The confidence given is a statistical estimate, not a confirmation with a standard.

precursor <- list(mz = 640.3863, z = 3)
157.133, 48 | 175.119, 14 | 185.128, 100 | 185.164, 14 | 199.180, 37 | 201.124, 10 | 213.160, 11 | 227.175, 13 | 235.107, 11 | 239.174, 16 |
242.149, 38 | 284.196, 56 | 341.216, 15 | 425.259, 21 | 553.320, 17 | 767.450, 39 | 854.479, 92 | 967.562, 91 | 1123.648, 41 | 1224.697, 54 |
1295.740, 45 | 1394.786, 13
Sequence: IAVLQVATGVISTLQIHR - very strong, 99%
Mods: none | Molecular formula: C86H151N25O24 | Precursor error: +0.4 ppm | Backbone bonds with an ion: 12 of 17 | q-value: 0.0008 | Observed mass: 1918.137 Da | Cleavage: one end was not made by the enzyme
Ion assignments: a2 157.133, y1 175.119, b2 185.128, internal VL-28 185.164, internal IS 201.124, internal VL 213.160, internal LQ 242.149, b3 284.196, internal VLQ 341.216, y3 425.259, y4 553.320, y6 767.450, y7 854.479, y8 967.562, y10 1123.648, y11 1224.697, y12 1295.740, y13 1394.786

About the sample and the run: Proteins were cut into peptides with trypsin. Acquired on Q Exactive Plus.